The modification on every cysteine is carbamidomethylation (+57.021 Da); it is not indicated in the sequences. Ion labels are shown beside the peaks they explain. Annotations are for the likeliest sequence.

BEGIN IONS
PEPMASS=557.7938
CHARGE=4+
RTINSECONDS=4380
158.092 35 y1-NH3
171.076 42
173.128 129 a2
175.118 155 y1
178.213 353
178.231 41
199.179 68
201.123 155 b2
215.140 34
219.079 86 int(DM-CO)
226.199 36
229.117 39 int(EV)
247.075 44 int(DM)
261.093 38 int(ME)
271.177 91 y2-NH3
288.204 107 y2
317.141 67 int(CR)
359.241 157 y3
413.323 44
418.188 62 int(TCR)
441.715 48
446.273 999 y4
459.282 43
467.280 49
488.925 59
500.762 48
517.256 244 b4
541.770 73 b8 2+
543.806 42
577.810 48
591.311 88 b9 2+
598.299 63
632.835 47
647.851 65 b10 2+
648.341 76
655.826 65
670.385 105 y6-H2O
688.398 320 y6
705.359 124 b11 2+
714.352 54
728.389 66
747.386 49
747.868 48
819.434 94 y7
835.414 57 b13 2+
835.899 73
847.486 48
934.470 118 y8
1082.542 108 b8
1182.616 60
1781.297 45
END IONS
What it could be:
  VTCRPPK(+114.04)EVIDMELSALR (prob. 0.99)
Molecular formula: C94H162N28O30S2
Explained intensity: 68%
Bonds covered: 12 of 17
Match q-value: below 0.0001
From protein: E3 ubiquitin-protein ligase RNF213 (RNF213, Q63HN8)
Organism: Homo sapiens
Observed mass: 2227.146 Da

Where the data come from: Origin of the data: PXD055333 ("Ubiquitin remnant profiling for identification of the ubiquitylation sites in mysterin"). The origin of the sample is Homo sapiens. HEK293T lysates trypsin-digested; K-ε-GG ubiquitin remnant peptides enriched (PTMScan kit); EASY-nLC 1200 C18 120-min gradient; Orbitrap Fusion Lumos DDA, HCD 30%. Sample details: strain: HEK293T; material: cells; genotype: mysterin RZ finger mutant (H4509A) overexpression; extract: K-ε-GG ubiquitin remnant peptide enrichment. Cleaved with trypsin. Instrument = Orbitrap Fusion Lumos; fragmentation = HCD.